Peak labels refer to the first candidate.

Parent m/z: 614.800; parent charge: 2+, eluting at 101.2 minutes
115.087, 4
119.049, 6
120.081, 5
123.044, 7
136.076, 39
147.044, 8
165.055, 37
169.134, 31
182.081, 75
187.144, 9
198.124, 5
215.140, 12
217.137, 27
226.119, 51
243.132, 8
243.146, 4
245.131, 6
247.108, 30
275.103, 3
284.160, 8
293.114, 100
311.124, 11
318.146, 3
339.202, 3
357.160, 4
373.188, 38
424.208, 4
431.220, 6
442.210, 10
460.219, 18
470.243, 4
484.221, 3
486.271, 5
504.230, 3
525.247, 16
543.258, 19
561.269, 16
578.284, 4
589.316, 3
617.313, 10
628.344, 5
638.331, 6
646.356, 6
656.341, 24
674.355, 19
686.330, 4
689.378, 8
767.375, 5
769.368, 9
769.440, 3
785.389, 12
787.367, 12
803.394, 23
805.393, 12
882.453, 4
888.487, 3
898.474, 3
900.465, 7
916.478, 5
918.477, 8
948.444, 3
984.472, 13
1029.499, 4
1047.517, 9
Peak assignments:
y2-H2O	293.114
y1	182.081
internal PQ	226.119
immonium Y	136.076
internal PQF	373.188
a2	217.137
internal PQFSTI	674.355
internal PQFS	460.219
internal PQFST	561.269
y8	984.472
b7	805.393
internal TI	215.140
y2	311.124
b5	617.313
internal TI-CO	187.144
b9	1047.517
b8	918.477
internal IE	243.132
b8-H2O	900.465
b2	245.131
internal PQ-CO	198.124
immonium F	120.081
y3	424.208
b4	470.243
b9-H2O	1029.499
b6-H2O	686.330
internal MPQ	357.160
a5	589.316
internal MPQF	504.230
Candidates, best first:
* LMPQFSTIEY (99%)
Monoisotopic mass: 1227.5846 Da | Bond coverage: 6 of 9 | Protein match: Protein transport protein Sec23B (SEC23B, Q15437) | Location: 110-119 | Organism: Homo sapiens

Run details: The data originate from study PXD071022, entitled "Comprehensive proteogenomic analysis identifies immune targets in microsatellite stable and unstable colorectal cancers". Sample from Homo sapiens. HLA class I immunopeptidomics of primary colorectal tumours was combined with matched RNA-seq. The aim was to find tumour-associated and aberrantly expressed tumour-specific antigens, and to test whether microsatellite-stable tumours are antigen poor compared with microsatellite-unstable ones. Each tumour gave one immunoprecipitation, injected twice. Recorded for this sample: material: primary tumor tissue (colon); clinical group: colorectal adenocarcinoma; extract: HLA class I peptides (W6/32 immunoprecipitation). The peptides were measured without protease digestion. The mass spectrometer was Orbitrap Ascend.